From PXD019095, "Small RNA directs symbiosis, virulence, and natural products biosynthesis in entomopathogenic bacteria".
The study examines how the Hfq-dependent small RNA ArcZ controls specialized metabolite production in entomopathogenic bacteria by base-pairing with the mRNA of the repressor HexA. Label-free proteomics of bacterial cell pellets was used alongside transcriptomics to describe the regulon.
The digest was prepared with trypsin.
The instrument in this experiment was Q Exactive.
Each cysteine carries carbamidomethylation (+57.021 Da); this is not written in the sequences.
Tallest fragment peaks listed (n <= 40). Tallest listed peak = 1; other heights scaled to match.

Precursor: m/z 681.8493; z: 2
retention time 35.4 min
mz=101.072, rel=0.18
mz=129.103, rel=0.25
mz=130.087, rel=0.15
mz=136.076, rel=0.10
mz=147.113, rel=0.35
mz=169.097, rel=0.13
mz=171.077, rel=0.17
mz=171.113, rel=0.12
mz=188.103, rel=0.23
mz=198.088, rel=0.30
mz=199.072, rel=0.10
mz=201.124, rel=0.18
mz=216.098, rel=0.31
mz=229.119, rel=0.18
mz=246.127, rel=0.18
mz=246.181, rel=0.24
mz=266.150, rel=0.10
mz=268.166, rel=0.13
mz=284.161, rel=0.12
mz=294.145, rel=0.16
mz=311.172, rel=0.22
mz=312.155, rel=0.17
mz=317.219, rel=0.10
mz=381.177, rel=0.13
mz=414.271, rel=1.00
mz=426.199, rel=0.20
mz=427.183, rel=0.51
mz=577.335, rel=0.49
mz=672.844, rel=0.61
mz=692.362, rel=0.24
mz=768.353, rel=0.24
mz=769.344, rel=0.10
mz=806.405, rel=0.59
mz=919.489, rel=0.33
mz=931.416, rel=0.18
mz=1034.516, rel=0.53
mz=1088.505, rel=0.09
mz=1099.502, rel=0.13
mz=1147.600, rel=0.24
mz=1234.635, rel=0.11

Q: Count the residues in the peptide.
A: Peptide length = 12 residues.

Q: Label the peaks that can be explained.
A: a1 = 101.072, y1-18 = 129.103, y1-17 = 130.087, imm Y = 136.076, y1 = 147.113, int PA = 169.097, int AV = 171.113, a2 = 188.103, b2-18 = 198.088, b2-17 = 199.072, int SI = 201.124, b2 = 216.098, int ID = 229.119, y2 = 246.181, int PAV = 268.166, b3-18 = 311.172, b3-17 = 312.155, y3 = 317.219, y4 = 414.271, b4-18 = 426.199, b4-17 = 427.183, y5 = 577.335, p-18(2+) = 672.844, y6 = 692.362, b7-18 = 768.353, b7-17 = 769.344, y7 = 806.405, y8 = 919.489, b8-18 = 931.416, y9 = 1034.516, b10-18 = 1099.502, y10 = 1147.600, y11 = 1234.635

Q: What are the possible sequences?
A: QSIDLNDYPAVK
Posterior probability: 99%

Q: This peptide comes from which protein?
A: GSH-dependent disulfide bond oxidoreductase (yfcG, A0A6L9JPB4), residues 176 to 187.

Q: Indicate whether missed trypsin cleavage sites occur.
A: None.